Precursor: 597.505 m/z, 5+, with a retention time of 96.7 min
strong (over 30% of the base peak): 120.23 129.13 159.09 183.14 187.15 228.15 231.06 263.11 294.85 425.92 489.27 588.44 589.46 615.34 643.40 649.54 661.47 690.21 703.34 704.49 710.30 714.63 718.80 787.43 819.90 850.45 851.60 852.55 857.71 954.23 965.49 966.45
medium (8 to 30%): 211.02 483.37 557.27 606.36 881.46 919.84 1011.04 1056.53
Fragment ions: 489.27 = y3 +WRK; 588.44 = y4 +V; 294.85 = y4^2+; 703.34 = y5 +D; 850.45 = y6 +F; 425.92 = y6^2+; 965.49 = y7 +D; 483.37 = y7^2+; 649.54 = y10^2+ +ANF; 787.43 = y12^2+ +EF; 819.90 = y19^3+; 857.71 = y20^3+ +L; 881.46 = y21^3+ +A; 919.84 = y22^3+ +D; 228.15 = b2 +LN; 129.13 = y1-18; 211.02 = b2-17; 557.27 = y8^2+ or b14-18^3+; 120.23 = imm F; 159.09 = imm W; 589.46 = y4 M+1; 704.49 = y5 M+1; 966.45 = y7 M+1
First choice: LNDALDRLEELKEFANFDFDVWRK, high, 99%
Elemental formula: C136H203N35O41
Monoisotopic mass: 2982.4876 Da
Share of listed intensity explained: 60%
Bond coverage: 11 of 23
Protein match: Microtubule-actin cross-linking factor 1, isoforms 6/7 (Macf1, Q69ZZ9)
Residues: 2927-2950
Species: Mus musculus
Measured neutral mass: 2982.489 Da

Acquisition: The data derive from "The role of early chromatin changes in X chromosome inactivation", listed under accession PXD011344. The biological material was derived from Mus musculus. The sample: strain: TX1072 female embryonic stem cell line or derived clone; material: embryonic stem cell nuclear extract; extract: anti-FLAG immunoprecipitation, on-bead digest. The digestion used trypsin. Which instrument and fragmentation? Orbitrap Fusion and HCD. MS2 resolution: low (0.5 m/z tolerance).